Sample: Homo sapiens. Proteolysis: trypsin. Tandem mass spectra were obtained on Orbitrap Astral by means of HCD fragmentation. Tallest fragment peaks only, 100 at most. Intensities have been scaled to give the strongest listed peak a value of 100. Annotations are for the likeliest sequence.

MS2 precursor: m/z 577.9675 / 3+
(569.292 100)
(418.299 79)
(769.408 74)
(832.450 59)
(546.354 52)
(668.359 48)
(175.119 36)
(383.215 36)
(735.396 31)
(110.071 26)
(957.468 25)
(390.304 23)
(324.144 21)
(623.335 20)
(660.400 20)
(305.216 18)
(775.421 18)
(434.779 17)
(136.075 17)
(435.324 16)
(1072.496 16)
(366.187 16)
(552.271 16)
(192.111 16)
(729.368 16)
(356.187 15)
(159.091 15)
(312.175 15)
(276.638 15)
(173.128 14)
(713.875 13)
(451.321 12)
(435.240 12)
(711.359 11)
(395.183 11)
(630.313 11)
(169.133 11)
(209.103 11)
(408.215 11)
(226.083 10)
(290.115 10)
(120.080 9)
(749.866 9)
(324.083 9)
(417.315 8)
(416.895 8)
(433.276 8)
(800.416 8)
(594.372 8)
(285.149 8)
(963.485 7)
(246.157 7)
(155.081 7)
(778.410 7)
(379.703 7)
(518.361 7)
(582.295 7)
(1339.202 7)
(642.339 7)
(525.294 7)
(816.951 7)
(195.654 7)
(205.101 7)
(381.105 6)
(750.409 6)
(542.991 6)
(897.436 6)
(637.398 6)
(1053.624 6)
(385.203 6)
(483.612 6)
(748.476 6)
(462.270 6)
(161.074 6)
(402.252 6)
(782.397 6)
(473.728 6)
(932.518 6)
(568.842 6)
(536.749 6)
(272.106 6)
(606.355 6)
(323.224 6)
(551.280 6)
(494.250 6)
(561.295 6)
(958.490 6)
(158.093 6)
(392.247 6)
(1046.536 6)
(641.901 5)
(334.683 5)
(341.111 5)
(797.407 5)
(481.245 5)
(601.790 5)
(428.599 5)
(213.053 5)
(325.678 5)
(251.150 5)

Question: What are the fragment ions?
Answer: y1 +R = 175.119 | y2 +A = 246.157 | y3 +H = 383.215 | y3^2 = 192.111 | y4 +W = 569.292 | y4^2 = 285.149 | y5 +V = 668.359 | y5^2 = 334.683 | y6 +T = 769.408 | y6^2 = 385.203 | y8 +GM = 957.468 | y9 +D = 1072.496 | y9^2 = 536.749 | b1 +(tmtpro)-L = 418.299 | b2 +Q = 546.354 | b3 +N = 660.400 | b4 +D = 775.421 | b5 +G = 832.450 | b6 +M = 963.485 | y1-17 = 158.093 | y3-17 = 366.187 | y4-18 = 551.280 | y4-17 = 552.271 | y4-17^2 = 276.638 | b7-18 = 1046.536 | a1 = 390.304 | a2 = 518.361 | HA internal = 209.103 | GMT-18 internal = 272.106 | GMT internal = 290.115 | WH internal = 324.144 | WHA internal = 395.183 | VWHA internal = 494.250 | imm(H) = 110.071 | imm(W) = 159.091

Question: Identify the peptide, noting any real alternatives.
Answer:
#1 (tmtpro)-LQNDGMTVWHAR, 99%

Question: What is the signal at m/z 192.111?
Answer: That's y3^2 at m/z 192.111, in other words the last 3 residues (HAR), charge 2+.